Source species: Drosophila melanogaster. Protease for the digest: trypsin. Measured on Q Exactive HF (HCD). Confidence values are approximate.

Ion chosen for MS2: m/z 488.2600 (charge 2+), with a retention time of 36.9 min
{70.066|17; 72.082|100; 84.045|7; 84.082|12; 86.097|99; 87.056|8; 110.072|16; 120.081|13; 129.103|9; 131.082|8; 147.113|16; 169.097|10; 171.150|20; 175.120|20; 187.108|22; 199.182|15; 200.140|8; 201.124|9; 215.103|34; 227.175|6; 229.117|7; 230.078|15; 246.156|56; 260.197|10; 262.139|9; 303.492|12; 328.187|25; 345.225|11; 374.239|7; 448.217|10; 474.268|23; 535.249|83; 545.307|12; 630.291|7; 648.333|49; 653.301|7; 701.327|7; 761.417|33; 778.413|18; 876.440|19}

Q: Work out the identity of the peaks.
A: 175.120 (y1) | 246.156 (y2) | 448.217 (y4) | 535.249 (y5) | 648.333 (y6) | 761.417 (y7) | 876.440 (y8) | 215.103 (b2) | 328.187 (b3) | 187.108 (a2) | 199.182 (int(LL-CO)) | 201.124 (int(LS)) | 227.175 (int(LL)) | 229.117 (int(DL)) | 72.082 (Imm-V) | 86.097 (Imm-L/I)

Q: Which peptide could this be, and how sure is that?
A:
1) VDLLSSDAR (0.99)